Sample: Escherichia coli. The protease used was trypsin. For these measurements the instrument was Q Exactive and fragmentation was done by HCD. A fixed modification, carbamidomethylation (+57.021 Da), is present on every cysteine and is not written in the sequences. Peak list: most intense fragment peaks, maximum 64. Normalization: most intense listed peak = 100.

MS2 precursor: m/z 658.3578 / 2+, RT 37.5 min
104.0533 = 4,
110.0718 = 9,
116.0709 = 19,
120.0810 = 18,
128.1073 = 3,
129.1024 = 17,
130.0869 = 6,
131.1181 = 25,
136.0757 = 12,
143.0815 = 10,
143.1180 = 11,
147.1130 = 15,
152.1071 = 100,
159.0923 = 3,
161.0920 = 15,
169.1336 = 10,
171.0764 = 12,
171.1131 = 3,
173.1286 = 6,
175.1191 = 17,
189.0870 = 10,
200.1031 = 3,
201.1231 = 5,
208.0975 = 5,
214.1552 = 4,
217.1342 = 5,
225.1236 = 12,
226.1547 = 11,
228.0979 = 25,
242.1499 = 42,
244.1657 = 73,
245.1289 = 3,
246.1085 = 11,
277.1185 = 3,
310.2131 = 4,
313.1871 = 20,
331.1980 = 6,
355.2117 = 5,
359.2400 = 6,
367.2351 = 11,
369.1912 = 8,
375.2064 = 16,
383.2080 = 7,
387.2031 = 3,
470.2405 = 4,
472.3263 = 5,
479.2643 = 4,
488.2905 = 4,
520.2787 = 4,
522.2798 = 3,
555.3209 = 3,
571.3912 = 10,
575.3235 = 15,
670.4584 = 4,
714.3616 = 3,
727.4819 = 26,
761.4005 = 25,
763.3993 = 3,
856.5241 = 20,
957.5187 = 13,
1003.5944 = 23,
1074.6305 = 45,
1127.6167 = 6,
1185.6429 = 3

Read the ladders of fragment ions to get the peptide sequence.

The 2+ precursor ion, m/z 658.3578, has neutral mass 1314.701 Da.

y ladder (C-terminus first), start = water + proton (19.018):
y1 147.1130: +128.0952 = K
y2 244.1657: +97.0527 = P
y3 375.2064: +131.0407 = M
y4 488.2905: +113.0841 = L/I
y5 575.3235: +87.0330 = S
y6 761.4005: +186.0770 = W
y 957.5187: +196.1182 = a gap consistent with P + V
The whole peptide (MH+) lies 358.19 above the last y ion, matching a gap (residues unknown)

We read the b series from the N-terminus, starting from a proton (1.007):
b2 189.0870: +188.0797 = a gap consistent with G + M, or S + T
b3 246.1085: +57.0215 = G

Across the two ladders, b 246.1085 to the complement of y 957.5187: 113.09 = L/I

These steps get as far as <gap 188.0797>GL<gap 196.1182>WSLMPK, leaving the gaps open. L = Leu or Ile.

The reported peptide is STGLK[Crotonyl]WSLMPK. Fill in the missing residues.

188.0797 = ST (calculated 188.080)
196.1182 = K[Crotonyl] (calculated 196.121)
Peptide mass: 1314.701 Da (calculated).

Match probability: 0.90
Fragment assignments:
imm(M) 104.0533
y1-H2O 129.1024
y1-NH3 130.0869
y1 147.1130
imm(W) 159.0923
a2 161.0920
b2-H2O 171.0764
b2 189.0870
y2-H2O 226.1547
b3-H2O 228.0979
y2 244.1657
b3 246.1085
int(GLK[Crotonyl]) 367.2351
int(WSL-H2O) 369.1912
y3 375.2064
int(WSL) 387.2031
int(K[Crotonyl]WS) 470.2405
y7^2+ 479.2643
y4 488.2905
y5 575.3235
y6 761.4005
y7 957.5187